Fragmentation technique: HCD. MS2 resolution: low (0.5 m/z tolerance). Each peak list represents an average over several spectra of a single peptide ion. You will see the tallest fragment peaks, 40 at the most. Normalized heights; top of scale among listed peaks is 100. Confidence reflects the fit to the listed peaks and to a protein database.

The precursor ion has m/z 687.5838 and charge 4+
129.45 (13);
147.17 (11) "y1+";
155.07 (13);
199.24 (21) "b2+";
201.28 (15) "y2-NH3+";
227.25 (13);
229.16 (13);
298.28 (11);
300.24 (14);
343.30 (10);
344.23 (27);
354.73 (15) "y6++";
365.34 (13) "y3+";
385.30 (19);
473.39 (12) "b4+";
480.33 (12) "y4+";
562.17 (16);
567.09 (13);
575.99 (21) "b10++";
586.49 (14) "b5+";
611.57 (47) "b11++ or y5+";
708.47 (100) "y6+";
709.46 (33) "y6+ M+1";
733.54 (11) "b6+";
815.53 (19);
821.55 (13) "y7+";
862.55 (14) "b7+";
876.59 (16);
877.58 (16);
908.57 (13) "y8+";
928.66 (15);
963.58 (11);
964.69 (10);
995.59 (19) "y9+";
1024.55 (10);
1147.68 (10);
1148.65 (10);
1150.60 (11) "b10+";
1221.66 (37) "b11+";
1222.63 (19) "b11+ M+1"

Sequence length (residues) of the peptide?
Number of residues: 25.

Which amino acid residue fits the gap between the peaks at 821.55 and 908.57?
The spacing of 87.02 matches serine (S), whose residue mass is 87.03.

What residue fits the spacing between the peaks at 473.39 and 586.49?
The residue mass of leucine or isoleucine (L/I) is 113.08, which matches the gap of 113.10.

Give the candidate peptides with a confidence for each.
VVHHIFESSNAPGFTESSLPMDFAK
Match confidence: 0.99

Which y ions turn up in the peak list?
y1, y3, y4, y6, y7, y8 and y9.

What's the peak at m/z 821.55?
The m/z 821.55 peak is y7+, meaning the last 7 residues (LPMDFAK), charge 1+.